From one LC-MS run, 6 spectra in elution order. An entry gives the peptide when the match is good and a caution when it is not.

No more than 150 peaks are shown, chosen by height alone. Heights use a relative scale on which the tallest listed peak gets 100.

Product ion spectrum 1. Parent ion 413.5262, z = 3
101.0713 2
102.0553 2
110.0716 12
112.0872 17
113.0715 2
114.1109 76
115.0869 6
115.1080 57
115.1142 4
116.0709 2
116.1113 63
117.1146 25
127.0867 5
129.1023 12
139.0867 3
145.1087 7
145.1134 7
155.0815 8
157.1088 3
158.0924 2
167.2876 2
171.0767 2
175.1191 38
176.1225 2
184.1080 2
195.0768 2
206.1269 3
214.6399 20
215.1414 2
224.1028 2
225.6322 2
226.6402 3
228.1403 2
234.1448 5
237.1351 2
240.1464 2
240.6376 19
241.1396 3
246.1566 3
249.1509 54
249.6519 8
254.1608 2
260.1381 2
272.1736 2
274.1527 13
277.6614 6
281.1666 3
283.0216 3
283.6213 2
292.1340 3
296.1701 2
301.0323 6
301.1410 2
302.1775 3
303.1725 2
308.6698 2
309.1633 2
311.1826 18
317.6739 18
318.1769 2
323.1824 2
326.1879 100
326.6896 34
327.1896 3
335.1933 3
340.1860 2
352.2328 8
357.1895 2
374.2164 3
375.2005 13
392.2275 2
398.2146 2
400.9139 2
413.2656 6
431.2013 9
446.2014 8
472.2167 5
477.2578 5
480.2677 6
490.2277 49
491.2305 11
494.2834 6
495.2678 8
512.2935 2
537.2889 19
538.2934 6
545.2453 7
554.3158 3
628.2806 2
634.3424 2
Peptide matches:
* (+144.10)-ETDPGS(+79.97)PRR 99%
Precursor mass error: -0.5 ppm | Protein: Vigilin (Hdlbp, Q8VDJ3)
Marked peaks: 175.12 = y1, 214.64 = y3++, 274.15 = b1, 375.20 = b2, 490.23 = b3, 157.11 = y1-H2O, 158.09 = y1-NH3, 206.13 = y3-NH3++, 249.15 = y4-H3PO4++, 554.32 = y5-H3PO4, 277.66 = y5-H3PO4++, 326.19 = y6-H3PO4++, 357.19 = b2-H2O, 472.22 = b3-H2O, 246.16 = a1, 127.09 = int. PG-CO, 155.08 = int. PG, 254.16 = int. PR, 102.06 = imm E, 112.09 = imm R-NH3, 145.11 = intact tag, 114.11 = tag reporter, 115.11 = tag reporter, 115.11 = tag reporter, 116.11 = tag reporter, 117.11 = tag reporter, 176.12 = y1 iso1, 215.14 = y3++ iso1, 249.65 = y4-H3PO4++ iso1, 326.69 = y6-H3PO4++ iso1, 327.19 = y6-H3PO4++ iso2, 491.23 = b3 iso1

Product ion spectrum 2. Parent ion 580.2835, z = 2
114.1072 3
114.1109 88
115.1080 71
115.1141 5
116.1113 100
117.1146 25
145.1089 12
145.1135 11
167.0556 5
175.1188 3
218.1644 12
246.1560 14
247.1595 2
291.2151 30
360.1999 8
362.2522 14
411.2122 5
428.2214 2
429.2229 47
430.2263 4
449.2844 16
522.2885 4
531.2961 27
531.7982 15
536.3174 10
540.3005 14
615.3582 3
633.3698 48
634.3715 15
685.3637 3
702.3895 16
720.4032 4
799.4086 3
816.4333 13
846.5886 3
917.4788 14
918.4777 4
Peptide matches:
* (+144.10)-TNS(+79.97)PSSAK(+144.10) 99%
Precursor mass error: -0.1 ppm | Protein: E3 ubiquitin-protein ligase TRIP12 (Trip12, G5E870)
Marked peaks: 291.22 = y1, 362.25 = y2, 449.28 = y3, 536.32 = y4, 633.37 = y5, 246.16 = b1, 360.20 = b2, 615.36 = y5-H2O, 702.39 = y6-H3PO4, 816.43 = y7-H3PO4, 429.22 = b3-H3PO4, 218.16 = a1, 531.30 = p-H3PO4++, 145.11 = intact tag, 114.11 = tag reporter, 114.11 = tag reporter, 115.11 = tag reporter, 115.11 = tag reporter, 116.11 = tag reporter, 117.11 = tag reporter, 247.16 = b1 iso1, 430.23 = b3-H3PO4 iso1, 531.80 = p-H3PO4++ iso1, 634.37 = y5 iso1

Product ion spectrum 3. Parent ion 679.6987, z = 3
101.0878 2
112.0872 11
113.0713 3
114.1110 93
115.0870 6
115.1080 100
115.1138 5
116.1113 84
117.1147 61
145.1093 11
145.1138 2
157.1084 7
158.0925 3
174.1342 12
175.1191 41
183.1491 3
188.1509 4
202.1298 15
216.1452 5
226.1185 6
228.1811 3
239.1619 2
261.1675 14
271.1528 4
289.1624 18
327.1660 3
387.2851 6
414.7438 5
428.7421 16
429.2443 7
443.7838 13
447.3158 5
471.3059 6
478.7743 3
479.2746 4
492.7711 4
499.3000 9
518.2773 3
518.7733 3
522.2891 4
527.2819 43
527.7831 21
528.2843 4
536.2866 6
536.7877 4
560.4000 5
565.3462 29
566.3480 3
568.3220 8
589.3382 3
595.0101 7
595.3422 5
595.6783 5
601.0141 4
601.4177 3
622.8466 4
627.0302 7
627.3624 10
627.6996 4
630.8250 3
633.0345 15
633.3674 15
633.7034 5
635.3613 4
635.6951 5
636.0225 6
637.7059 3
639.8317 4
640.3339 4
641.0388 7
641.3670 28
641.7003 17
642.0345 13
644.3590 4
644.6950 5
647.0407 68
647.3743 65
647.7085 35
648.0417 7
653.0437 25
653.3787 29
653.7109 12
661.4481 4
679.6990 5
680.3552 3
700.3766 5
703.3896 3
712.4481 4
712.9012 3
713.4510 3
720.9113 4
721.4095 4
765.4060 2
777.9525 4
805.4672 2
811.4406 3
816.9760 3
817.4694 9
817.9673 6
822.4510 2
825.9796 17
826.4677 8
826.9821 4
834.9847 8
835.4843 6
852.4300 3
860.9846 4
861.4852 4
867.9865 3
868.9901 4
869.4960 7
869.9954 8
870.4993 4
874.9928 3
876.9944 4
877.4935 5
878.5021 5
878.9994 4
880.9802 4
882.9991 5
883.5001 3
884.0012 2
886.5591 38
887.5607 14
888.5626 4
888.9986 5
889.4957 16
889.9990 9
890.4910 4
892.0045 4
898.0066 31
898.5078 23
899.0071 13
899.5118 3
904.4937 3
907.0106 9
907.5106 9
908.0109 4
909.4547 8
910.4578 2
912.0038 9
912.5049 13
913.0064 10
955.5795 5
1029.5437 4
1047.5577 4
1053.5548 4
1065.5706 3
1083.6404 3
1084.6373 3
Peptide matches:
* (+144.10)-GSPLSNRQS(+79.97)PQTLK(+144.10)R 99%
Precursor mass error: -1.4 ppm | Protein: Serine/threonine-protein kinase VRK3 (Vrk3, Q8K3G5)
Marked peaks: 175.12 = y1, 447.32 = y2, 560.40 = y3, 661.45 = y4, 886.56 = y6, 443.78 = y6++, 1053.55 = y7, 527.28 = y7++, 202.13 = b1, 289.16 = b2, 499.30 = b4, 700.38 = b6, 428.74 = b7++, 492.77 = b8++, 157.11 = y1-H2O, 158.09 = y1-NH3, 955.58 = y7-H3PO4, 518.28 = y7-H2O++, 1083.64 = y8-H3PO4, 720.91 = y11-H3PO4++, 825.98 = y13-H3PO4++, 869.50 = y14-H3PO4++, 271.15 = b2-H2O, 568.32 = b5-H2O, 639.83 = b11-H3PO4++, 883.00 = b14-H3PO4++, 174.13 = a1, 261.17 = a2, 471.31 = a4, 647.04 = p-H3PO4+++, 679.70 = p+++, 226.12 = int. PQ, 327.17 = int. PQT, 712.45 = int. PQTLK(+144.10), 112.09 = imm R-NH3, 145.11 = intact tag, 114.11 = tag reporter, 115.11 = tag reporter, 115.11 = tag reporter, 116.11 = tag reporter, 117.11 = tag reporter, 429.24 = b7++ iso1, 527.78 = y7++ iso1, 528.28 = y7++ iso2, 640.33 = b11-H3PO4++ iso1, 647.37 = p-H3PO4+++ iso1, 647.71 = p-H3PO4+++ iso2, 648.04 = p-H3PO4+++ iso3, 713.45 = int. PQTLK(+144.10) iso1, 721.41 = y11-H3PO4++ iso1, 870.00 = y14-H3PO4++ iso1, 870.50 = y14-H3PO4++ iso2, 883.50 = b14-H3PO4++ iso1, 884.00 = b14-H3PO4++ iso2, 887.56 = y6 iso1, 888.56 = y6 iso2, 1084.64 = y8-H3PO4 iso1

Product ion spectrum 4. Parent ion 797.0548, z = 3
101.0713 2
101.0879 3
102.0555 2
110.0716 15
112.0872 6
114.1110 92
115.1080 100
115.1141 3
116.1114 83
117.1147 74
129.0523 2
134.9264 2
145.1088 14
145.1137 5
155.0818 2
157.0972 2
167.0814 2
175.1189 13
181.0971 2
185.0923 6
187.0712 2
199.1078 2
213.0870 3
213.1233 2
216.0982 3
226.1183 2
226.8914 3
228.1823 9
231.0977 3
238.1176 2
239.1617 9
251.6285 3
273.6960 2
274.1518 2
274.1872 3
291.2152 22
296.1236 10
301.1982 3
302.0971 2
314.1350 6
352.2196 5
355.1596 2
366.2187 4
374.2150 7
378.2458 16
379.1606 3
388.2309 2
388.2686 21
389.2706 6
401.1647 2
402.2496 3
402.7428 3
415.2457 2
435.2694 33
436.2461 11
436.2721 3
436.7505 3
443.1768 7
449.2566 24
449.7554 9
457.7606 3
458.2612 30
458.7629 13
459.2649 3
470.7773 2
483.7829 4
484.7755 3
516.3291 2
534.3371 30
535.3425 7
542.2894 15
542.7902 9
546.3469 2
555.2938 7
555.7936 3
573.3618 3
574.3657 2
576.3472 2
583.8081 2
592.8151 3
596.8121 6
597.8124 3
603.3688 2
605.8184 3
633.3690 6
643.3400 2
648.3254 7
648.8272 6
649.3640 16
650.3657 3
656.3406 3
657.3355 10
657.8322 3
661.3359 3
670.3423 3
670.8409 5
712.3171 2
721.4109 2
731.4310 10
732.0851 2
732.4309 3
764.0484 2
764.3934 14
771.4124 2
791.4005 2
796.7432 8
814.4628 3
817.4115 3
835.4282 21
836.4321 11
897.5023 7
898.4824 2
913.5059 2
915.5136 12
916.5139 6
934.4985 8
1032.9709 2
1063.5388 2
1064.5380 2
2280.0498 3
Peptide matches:
* (+144.10)-EK(+144.10)GQTT(+79.97)PDTEVADDVGSK(+144.10) 75%
* (+144.10)-EK(+144.10)GQT(+79.97)TPDTEVADDVGSK(+144.10) 25%
Same sequence; the site is what is uncertain.
Protein: Dystrophin-related protein 2 (Drp2, Q05AA6)
Marked peaks (best match): 291.22 = y1, 378.25 = y2, 435.27 = y3, 534.34 = y4, 649.36 = y5, 764.39 = y6, 835.43 = y7, 934.50 = y8, 1063.54 = y9, 274.15 = b1, 546.35 = b2, 603.37 = b3, 731.43 = b4, 366.22 = b4++, 274.19 = y1-NH3, 516.33 = y4-H2O, 817.41 = y7-H2O, 814.46 = b5-H2O, 915.51 = b6-H3PO4, 458.26 = b6-H3PO4++, 296.12 = int. PDT-H2O, 302.10 = int. ADD, 314.14 = int. PDT, 401.16 = int. VADD, 443.18 = int. PDTE, 101.07 = imm Q, 102.06 = imm E, 145.11 = intact tag, 114.11 = tag reporter, 115.11 = tag reporter, 115.11 = tag reporter, 116.11 = tag reporter, 117.11 = tag reporter, 436.27 = y3 iso1, 458.76 = b6-H3PO4++ iso1, 459.26 = b6-H3PO4++ iso2, 535.34 = y4 iso1, 650.37 = y5 iso1, 732.43 = b4 iso1, 836.43 = y7 iso1, 916.51 = b6-H3PO4 iso1, 1064.54 = y9 iso1

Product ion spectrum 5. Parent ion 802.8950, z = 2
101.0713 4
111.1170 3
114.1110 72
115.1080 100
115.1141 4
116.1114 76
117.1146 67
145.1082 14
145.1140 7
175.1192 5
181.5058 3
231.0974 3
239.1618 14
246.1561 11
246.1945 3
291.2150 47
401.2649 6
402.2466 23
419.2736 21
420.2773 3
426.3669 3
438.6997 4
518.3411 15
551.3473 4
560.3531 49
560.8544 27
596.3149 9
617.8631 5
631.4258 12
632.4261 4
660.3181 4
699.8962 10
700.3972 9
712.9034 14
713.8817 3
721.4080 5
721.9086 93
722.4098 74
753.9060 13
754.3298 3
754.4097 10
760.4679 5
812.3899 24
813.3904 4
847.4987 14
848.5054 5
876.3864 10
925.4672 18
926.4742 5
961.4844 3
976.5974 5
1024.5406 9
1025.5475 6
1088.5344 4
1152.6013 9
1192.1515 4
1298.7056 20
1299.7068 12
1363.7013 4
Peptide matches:
* (+42.01)-T(+79.97)M(+15.99)DK(+144.10)SELVQK(+144.10) 98%
Precursor mass error: -1.1 ppm | Protein: 14-3-3 protein beta/alpha (Ywhab, Q9CQV8)
Marked peaks: 291.22 = y1, 419.27 = y2, 518.34 = y3, 631.43 = y4, 760.47 = y5, 847.50 = y6, 560.35 = y7++, 617.86 = y8++, 401.26 = y2-H2O, 402.25 = y2-NH3, 551.35 = y7-H2O++, 660.32 = b4-H3PO4, 876.39 = b6-H3PO4, 438.70 = b6-H3PO4++, 1088.53 = b8-H3PO4, 753.91 = p-H3PO4++, 101.07 = imm Q, 145.11 = intact tag, 114.11 = tag reporter, 115.11 = tag reporter, 115.11 = tag reporter, 116.11 = tag reporter, 117.11 = tag reporter, 420.28 = y2 iso1, 560.85 = y7++ iso1, 632.43 = y4 iso1, 754.41 = p-H3PO4++ iso1, 848.51 = y6 iso1

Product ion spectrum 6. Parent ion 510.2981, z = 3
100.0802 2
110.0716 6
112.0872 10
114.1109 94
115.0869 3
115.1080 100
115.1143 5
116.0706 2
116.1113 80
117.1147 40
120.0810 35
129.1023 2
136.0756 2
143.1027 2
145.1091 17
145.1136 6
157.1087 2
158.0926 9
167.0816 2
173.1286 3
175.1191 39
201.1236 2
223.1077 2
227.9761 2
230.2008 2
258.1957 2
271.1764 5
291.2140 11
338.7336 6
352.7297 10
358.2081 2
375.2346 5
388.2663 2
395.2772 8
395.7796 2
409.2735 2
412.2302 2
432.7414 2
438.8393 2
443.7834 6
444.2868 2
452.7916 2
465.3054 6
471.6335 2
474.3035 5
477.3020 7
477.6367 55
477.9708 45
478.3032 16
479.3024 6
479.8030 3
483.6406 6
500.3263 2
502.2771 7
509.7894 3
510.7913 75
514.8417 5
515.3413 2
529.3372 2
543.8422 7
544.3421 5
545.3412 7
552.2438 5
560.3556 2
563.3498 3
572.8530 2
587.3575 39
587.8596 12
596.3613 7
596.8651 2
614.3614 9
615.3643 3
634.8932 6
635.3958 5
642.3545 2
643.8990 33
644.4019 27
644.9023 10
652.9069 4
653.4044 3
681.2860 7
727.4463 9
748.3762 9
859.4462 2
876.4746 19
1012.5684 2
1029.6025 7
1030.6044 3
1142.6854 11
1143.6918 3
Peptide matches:
* (+144.10)-LSSK(+144.10)LS(+79.97)AVSLR 99%
Precursor mass error: +6.2 ppm | Protein: Sorting nexin-17 (Snx17, Q8BVL3)
Marked peaks: 175.12 = y1, 375.23 = y3, 474.30 = y4, 545.34 = y5, 258.20 = b1, 352.73 = b4++, 409.27 = b5++, 157.11 = y1-H2O, 158.09 = y1-NH3, 271.18 = y2-NH3, 358.21 = y3-NH3, 614.36 = y6-H3PO4, 727.45 = y7-H3PO4, 500.33 = y8-H3PO4++, 543.84 = y9-H3PO4++, 587.36 = y10-H3PO4++, 443.78 = b6-H3PO4++, 230.20 = a1, 477.64 = p-H3PO4+++, 173.13 = int. SL-CO, 201.12 = int. SL, 560.36 = int. SSK(+144.10)L, 112.09 = imm R-NH3, 145.11 = intact tag, 114.11 = tag reporter, 115.11 = tag reporter, 115.11 = tag reporter, 116.11 = tag reporter, 117.11 = tag reporter, 444.29 = b6-H3PO4++ iso1, 477.97 = p-H3PO4+++ iso1, 478.30 = p-H3PO4+++ iso2, 544.34 = y9-H3PO4++ iso1, 587.86 = y10-H3PO4++ iso1, 615.36 = y6-H3PO4 iso1

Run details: The sample under study is from Mus musculus. Proteins were subjected to digestion with trypsin. The experiment used Q Exactive as its mass spectrometer.